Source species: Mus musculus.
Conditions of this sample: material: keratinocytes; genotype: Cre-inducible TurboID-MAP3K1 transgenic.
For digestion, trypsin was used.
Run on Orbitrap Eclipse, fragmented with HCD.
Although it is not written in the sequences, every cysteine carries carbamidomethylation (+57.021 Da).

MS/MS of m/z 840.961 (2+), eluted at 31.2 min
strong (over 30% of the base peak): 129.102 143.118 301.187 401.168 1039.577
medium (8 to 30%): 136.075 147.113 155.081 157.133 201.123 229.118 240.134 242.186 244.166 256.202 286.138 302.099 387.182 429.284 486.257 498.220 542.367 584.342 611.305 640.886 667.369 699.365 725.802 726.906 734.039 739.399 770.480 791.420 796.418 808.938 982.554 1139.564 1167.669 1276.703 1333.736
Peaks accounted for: 147.113 y1 +K, 244.166 y2 +P, 301.187 y3 +G, 429.284 y4 +K, 542.367 y5 +I, 770.480 y7 +ID, 982.554 y9 +PD, 1039.577 y10 +G, 1167.669 y11 +K, 584.342 y11^2, 640.886 y12^2 +L, 726.906 y14^2 +GD, 791.420 y15^2 +E, 229.118 b2 +VE, 286.138 b3 +G, 401.168 b4 +D, 699.365 b7 +LKG, 796.418 b8 +P, 1139.564 b11 +DID, 129.102 y1-18, 201.123 a2, 155.081 internal GP, 242.186 internal LK, 302.099 internal EGD
ID: VEGDLKGPDIDIKGPK
Confidence: 0.95
PTMs: none; Calculated mass: 1679.9094 Da; Bonds covered: 14 of 15; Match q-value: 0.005; Measured neutral mass: 1679.907 Da; Residues whose order the peaks leave open: I10-D11